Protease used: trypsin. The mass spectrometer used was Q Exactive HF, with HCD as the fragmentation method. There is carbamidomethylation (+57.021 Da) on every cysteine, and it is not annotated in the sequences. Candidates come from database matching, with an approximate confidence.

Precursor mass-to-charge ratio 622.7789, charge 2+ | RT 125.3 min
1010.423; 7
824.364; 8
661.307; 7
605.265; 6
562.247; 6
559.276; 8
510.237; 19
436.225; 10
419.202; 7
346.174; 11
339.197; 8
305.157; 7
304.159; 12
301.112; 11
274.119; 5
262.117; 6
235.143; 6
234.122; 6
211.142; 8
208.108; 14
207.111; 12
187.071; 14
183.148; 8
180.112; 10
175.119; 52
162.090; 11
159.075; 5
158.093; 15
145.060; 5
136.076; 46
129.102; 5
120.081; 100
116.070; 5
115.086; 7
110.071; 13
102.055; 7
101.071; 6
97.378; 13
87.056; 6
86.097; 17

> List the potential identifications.
FSGEYVEEER [99%]

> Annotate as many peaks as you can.
175.119: y1
304.159: y2
562.247: y4
661.307: y5
824.364: y6
1010.423: y8
158.093: y1-17
274.119: b3-18
207.111: a2
145.060: int. SG
159.075: int. GE-28
187.071: int. GE
102.055: E immonium
120.081: F immonium
136.076: Y immonium

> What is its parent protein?
Uncharacterized protein (CHLRE_12g511050v5, A8IKR9), residues 165 to 174; number of other genes with the same peptide: 1.

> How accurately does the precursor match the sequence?
From the calculated m/z, 622.7751, an error of +6.1 ppm follows.